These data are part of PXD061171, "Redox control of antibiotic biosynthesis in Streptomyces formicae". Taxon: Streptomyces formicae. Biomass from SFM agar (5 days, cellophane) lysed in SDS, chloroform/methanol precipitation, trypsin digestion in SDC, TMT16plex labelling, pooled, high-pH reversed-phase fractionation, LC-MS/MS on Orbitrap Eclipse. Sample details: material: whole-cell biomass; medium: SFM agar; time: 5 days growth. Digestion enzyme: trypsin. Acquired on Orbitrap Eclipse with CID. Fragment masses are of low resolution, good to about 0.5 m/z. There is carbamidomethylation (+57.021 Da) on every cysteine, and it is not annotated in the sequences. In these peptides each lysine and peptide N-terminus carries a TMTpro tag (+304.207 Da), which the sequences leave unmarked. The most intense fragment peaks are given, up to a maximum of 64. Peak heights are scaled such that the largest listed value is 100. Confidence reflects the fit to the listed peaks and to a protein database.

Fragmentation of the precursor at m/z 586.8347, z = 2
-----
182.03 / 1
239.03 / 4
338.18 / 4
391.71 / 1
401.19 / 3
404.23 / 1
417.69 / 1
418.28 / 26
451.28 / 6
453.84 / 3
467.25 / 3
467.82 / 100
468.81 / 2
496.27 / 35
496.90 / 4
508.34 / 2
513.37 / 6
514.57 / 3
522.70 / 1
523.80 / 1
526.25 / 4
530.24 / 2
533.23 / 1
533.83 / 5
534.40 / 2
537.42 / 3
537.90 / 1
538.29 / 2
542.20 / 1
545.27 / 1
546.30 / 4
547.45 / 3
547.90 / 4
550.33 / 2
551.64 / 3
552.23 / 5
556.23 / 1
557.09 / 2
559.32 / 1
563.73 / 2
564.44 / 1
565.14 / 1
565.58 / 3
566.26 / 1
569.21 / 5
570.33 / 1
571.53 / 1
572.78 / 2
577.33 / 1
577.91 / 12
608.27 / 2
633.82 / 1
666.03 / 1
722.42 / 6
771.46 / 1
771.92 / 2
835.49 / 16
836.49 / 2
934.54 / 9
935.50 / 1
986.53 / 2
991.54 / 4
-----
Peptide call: VGFNLVGY, 99%
Mods: only the fixed ones
Error: -1.2 ppm
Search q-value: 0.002
Measured neutral mass: 1171.655 Da
Explained peaks: 239.03 [y2] | 338.18 [y3] | 451.28 [y4] | 577.91 [prec-H2O(2+)] | 722.42 [b4] | 835.49 [b5] | 836.49 [b5 M+1] | 934.54 [b6] | 935.50 [b6 M+1] | 991.54 [b7]